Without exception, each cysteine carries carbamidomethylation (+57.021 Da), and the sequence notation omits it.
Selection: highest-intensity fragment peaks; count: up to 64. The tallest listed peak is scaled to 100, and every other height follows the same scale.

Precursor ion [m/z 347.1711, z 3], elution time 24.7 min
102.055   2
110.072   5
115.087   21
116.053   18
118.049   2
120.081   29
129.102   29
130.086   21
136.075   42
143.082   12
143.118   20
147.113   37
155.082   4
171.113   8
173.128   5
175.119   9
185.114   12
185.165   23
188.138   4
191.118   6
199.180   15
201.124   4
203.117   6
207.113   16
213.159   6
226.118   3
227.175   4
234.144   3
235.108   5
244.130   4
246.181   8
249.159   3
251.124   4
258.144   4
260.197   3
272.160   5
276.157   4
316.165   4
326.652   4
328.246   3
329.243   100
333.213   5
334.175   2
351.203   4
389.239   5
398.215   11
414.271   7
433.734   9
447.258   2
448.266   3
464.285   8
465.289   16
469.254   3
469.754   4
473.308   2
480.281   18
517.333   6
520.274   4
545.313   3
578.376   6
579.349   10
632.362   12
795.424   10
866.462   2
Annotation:
* 147.113 = y1
* 276.157 = y2
* 795.424 = y6
* 398.215 = y6^2
* 866.462 = y7
* 433.734 = y7^2
* 130.086 = y1-17
* 102.055 = Imm-E
Call: [Acetyl]-MAMKIM[Oxidation]EK
Confidence in the match: 0.65
Other possibilities: [Acetyl]-MAM[Oxidation]KIMEK (confidence 0.25)
Localization is not certain.

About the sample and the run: Taxonomy: Homo sapiens. Sample details: strain: HEK293T; material: cell lysate; extract: anti-FLAG immunoprecipitate, 3×FLAG peptide eluate; time: 48 h after transfection. The digesting enzyme was trypsin. MS instrument: Q Exactive HF | fragmentation: HCD.